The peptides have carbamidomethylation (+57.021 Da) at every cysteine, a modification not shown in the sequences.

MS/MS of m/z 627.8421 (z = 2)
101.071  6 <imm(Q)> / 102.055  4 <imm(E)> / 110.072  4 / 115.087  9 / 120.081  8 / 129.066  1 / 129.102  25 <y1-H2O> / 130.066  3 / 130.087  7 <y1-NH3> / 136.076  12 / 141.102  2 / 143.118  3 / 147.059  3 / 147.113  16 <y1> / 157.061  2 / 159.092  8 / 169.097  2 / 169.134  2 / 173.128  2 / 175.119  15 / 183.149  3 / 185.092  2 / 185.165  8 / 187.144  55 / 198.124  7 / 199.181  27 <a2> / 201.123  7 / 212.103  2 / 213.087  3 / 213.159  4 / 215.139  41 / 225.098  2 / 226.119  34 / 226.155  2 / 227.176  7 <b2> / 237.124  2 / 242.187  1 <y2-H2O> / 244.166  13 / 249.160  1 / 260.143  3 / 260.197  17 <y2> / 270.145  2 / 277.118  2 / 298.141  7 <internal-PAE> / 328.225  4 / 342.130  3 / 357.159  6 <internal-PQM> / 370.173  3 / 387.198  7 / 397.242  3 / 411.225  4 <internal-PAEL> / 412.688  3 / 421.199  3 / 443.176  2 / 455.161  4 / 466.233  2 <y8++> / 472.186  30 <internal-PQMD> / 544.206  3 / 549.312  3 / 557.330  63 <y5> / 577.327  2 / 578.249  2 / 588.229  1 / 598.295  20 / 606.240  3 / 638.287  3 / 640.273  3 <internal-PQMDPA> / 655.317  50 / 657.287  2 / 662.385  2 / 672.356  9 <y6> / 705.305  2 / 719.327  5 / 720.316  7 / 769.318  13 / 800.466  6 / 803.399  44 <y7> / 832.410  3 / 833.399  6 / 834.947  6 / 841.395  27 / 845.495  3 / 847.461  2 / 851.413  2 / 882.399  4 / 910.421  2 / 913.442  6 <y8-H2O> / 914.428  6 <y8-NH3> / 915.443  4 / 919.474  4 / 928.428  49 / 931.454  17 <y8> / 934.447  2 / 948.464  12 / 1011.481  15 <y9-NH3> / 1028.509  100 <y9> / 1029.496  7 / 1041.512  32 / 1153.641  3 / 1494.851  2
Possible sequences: {"LLPQMDPAELK": 0.99}
Elemental formula: C56H95N13O17S | Mass error: +0.5 ppm | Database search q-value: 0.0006

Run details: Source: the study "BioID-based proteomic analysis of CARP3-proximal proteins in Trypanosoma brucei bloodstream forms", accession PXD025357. The sample material stems from Trypanosoma brucei. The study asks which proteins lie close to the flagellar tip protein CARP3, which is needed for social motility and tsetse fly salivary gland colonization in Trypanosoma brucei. Sample details: material: cells; time: bloodstream form. The proteins had been digested by trypsin. Measurements were performed with Q Exactive as the instrument. The software merged each recognised isotope cluster into one peak at charge 1.